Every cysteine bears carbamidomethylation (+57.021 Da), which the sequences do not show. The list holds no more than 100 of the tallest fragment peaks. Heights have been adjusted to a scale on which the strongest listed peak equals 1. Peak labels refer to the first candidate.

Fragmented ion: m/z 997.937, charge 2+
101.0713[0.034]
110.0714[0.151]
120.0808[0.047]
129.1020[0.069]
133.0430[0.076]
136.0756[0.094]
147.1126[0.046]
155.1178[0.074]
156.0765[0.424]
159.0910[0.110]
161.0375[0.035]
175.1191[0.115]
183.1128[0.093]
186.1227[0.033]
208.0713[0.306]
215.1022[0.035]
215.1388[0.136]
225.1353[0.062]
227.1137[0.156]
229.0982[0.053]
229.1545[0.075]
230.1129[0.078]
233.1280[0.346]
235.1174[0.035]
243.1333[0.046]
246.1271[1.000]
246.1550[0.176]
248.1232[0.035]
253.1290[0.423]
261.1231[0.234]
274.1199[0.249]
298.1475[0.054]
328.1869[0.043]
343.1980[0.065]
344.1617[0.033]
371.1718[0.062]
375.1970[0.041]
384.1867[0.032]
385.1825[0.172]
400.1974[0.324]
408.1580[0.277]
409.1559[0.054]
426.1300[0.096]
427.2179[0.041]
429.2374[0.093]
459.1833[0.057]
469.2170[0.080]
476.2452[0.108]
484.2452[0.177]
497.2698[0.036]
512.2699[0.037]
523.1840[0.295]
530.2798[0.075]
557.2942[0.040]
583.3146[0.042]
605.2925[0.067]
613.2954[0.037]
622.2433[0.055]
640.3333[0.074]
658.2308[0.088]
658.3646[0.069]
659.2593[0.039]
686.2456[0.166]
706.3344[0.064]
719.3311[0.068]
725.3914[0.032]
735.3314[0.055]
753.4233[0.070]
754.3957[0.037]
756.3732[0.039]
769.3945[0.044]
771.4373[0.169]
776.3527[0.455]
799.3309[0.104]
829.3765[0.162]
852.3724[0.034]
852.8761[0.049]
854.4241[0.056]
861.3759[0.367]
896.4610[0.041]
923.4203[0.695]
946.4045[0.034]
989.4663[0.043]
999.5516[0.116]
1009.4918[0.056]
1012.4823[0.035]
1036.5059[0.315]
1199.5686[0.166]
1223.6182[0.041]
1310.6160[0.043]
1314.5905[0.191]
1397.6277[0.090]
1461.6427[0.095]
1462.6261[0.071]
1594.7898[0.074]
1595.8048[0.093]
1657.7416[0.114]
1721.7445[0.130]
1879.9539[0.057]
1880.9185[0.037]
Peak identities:
| m/z | ion |
|---|---|
| 175.1191 | y1 +R |
| 246.1550 | y2 +A |
| 375.1970 | y3 +E |
| 476.2452 | y4 +T |
| 605.2925 | y5 +E |
| 719.3311 | y6 +N |
| 776.3527 | y7 +G |
| 923.4203 | y8 +F |
| 1036.5059 | y9 +I |
| 1199.5686 | y10 +Y |
| 1314.5905 | y11 +D |
| 1461.6427 | y12 +M(+15.99) |
| 1721.7445 | y14 +PY |
| 861.3759 | y14(2+) |
| 274.1199 | b2 +CL |
| 371.1718 | b3 +P |
| 1397.6277 | y12-CH4SO |
| 1657.7416 | y14-CH4SO |
| 829.3765 | y14-CH4SO(2+) |
| 852.3724 | y14-H2O(2+) |
| 133.0430 | a1 |
| 246.1271 | a2 |
| 408.1580 | internal PYM(+15.99) |
| 426.1300 | internal YM(+15.99)D |
| 523.1840 | internal PYM(+15.99)D |
| 686.2456 | internal PYM(+15.99)DY |
| 799.3309 | internal PYM(+15.99)DYI |
| 120.0808 | imm. F |
| 136.0756 | imm. Y |
| 852.8761 | y14-H2O(2+) isotope |
Putative IDs: {"CLPYM(+15.99)DYIFGNETEAR": "secure, 99%"}
Modified residues: oxidation on M5; Calculated mass: 1993.8550 Da; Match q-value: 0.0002

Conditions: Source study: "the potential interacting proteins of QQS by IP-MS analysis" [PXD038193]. Sample: Arabidopsis thaliana. Sample details: material: anthers; time: flower stage 12-15; genotype: wild type; extract: anti-FLAG immunoprecipitation. The digesting enzyme was trypsin. Data were collected with HCD fragmentation on LTQ.